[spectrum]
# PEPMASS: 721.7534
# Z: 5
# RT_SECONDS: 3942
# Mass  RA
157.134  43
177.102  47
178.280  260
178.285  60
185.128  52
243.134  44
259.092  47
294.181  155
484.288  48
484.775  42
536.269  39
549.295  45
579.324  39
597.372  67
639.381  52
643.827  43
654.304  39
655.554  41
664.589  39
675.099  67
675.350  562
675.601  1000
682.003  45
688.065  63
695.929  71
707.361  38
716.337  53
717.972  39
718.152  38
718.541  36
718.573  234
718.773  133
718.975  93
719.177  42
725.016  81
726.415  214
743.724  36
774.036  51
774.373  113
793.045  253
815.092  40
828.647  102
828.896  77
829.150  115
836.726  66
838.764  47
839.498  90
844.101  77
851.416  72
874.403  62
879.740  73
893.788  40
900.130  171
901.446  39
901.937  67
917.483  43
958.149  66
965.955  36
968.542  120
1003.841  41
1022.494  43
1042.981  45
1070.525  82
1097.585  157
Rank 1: RDIVLELEEMGFEIEASHHEVAPGQHEIDFK (0.90)
Formula: C159H242N42O52S
Precursor mass error: +0.1 ppm
Explained intensity: 30%
Cleavages seen: 13 of 30
Source protein: Glutamine synthetase (glnA, P12425)
Neutral mass: 3603.731 Da
Order not shown by the fragments: R1-V4, E15-A22, P23-D29, F30-K31
Peak labels: 294.18 = y2, 484.29 = b4, 484.78 = b8(2+), 549.30 = b9(2+), 597.37 = b5, 682.00 = y18(3+), 718.15 = precursor-H2O(5+), 725.02 = y19(3+), 726.42 = b6, 774.04 = y20(3+), 774.37 = y20(3+) isotope, 793.05 = y21(3+), 836.73 = y22(3+), 839.50 = b7, 879.74 = y23(3+), 901.94 = precursor(4+), 965.96 = y17(2+), 968.54 = b8, 1022.49 = y18(2+), 1070.53 = y9, 1097.59 = b9

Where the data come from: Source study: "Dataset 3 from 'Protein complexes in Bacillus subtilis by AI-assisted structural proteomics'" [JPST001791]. Organism of origin: Bacillus subtilis subsp. subtilis str. 168. The sample: strain: 168; material: cells, soluble proteome; treatment: in-cell crosslinking with DSSO; extract: crosslinked peptides enriched by cation exchange and size exclusion chromatography. enzyme=trypsin. Instrument = Orbitrap Fusion Lumos.